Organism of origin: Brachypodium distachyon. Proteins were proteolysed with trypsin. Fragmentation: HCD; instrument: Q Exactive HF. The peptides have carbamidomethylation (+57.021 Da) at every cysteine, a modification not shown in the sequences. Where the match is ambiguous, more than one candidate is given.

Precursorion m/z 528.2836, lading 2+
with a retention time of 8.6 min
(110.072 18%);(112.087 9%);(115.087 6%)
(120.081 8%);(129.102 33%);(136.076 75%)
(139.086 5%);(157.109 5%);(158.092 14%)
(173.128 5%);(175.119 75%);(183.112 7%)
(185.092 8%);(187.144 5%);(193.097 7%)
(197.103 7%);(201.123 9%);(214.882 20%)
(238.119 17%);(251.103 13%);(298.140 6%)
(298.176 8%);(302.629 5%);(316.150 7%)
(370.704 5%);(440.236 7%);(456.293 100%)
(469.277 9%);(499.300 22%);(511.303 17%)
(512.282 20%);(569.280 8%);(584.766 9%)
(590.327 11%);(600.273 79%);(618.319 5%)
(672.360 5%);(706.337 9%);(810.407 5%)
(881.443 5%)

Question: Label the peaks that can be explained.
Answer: {"175.119": "y1 +R", "456.293": "y4 +PLA", "672.360": "y6 +TD", "600.273": "b5", "810.407": "b7 +PL", "881.443": "b8 +A", "157.109": "y1-H2O", "158.092": "y1-NH3", "112.087": "immonium R-NH3"}

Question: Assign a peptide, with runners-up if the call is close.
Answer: [Acetyl]-ANRTDPLAR (good)

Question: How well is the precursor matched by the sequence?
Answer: We calculate m/z 528.2833, so the error is +0.7 ppm.

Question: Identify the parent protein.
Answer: Pre-mRNA-splicing factor 38 (LOC100844813, I1IIQ1), residues 2 to 10.